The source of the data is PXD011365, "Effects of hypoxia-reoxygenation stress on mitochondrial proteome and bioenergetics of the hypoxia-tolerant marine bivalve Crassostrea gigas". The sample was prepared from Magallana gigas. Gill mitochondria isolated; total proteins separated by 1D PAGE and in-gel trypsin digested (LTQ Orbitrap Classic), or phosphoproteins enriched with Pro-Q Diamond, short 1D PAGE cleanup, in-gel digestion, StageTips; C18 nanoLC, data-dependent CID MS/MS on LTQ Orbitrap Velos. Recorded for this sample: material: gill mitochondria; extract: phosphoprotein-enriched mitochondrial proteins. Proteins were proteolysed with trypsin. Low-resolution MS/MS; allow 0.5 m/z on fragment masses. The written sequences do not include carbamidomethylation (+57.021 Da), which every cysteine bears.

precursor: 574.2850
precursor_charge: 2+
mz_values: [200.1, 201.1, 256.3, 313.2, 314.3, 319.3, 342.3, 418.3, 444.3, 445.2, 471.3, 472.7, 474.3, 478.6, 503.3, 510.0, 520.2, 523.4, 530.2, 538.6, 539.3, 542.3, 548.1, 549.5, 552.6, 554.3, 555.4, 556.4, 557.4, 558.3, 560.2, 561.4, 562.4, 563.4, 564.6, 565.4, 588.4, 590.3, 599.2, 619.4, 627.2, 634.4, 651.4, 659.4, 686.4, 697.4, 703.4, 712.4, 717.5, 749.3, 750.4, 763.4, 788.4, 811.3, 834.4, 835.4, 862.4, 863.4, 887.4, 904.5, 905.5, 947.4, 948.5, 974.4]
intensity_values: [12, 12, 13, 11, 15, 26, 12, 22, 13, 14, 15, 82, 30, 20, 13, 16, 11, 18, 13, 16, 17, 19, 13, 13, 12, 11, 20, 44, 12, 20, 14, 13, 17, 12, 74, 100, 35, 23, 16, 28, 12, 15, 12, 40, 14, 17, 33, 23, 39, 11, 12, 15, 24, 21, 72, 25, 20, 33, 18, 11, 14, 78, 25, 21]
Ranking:
* AELMLQEADK, probability 99%
Precursor mass error: -3.2 ppm; Explained intensity: 31%; Backbone bonds with an ion: 5 of 9; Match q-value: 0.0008; Observed mass: 1146.555 Da; Order not fixed by the main ion series: A1-E2, E7-K10
Fragment ions:
- 565.4: parent-H2O(2+)
- 947.4: y8
- 834.4: y7
- 703.4: y6
- 474.3: y8(2+)
- 948.5: y8 isotope
- 835.4: y7 isotope
- 590.3: y5
- 558.3: b5
- 314.3: b3
- 445.2: b4
- 686.4: b6
- 201.1: b2